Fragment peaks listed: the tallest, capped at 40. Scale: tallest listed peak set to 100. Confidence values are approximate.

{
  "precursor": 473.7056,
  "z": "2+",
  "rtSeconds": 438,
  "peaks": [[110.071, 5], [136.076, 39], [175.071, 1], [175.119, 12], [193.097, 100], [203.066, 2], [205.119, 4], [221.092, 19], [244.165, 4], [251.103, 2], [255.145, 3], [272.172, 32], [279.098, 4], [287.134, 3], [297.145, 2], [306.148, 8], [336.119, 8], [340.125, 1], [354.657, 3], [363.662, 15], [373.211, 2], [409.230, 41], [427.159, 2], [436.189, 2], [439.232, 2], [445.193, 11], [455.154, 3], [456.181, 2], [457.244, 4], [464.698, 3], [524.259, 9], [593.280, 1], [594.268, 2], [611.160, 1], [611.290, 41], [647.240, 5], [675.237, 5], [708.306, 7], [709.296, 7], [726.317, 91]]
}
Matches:
#1 GYDSDHPR (99%)
Chemical formula: C39H55N13O15
Error: +2.7 ppm
Explained intensity: 95%
Cleavages seen: 7 of 7
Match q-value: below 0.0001
Protein match: methylmalonyl-CoA mutase (Amuc_1983, B2UNS8)
Organism: Akkermansia muciniphila
Observed mass: 945.397 Da
Peaks accounted for: {"y1": 175.12, "y2": 272.17, "y3": 409.23, "y4": 524.26, "y5": 611.29, "y5++": 306.15, "y6": 726.32, "y6++": 363.66, "y7++": 445.19, "b2": 221.09, "b3": 336.12, "b6": 675.24, "y2-NH3": 255.15, "y5-H2O": 593.28, "y5-NH3": 594.27, "y5-H2O++": 297.15, "y6-H2O": 708.31, "y6-NH3": 709.30, "y6-H2O++": 354.66, "y7-H2O++": 436.19, "a2": 193.10, "a6": 647.24, "parent-H2O++": 464.70, "internal DS-CO": 175.07, "internal DS": 203.07, "internal YD-CO": 251.10, "internal YD": 279.10, "internal SDH": 340.13, "internal DSDH": 455.15, "imm. H": 110.07, "imm. Y": 136.08}

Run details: Sampled organism(s): Akkermansia muciniphila ATCC BAA-835. Enzyme used for proteolysis: trypsin. Spectra were acquired by HCD fragmentation; the instrument was Orbitrap Exploris 480.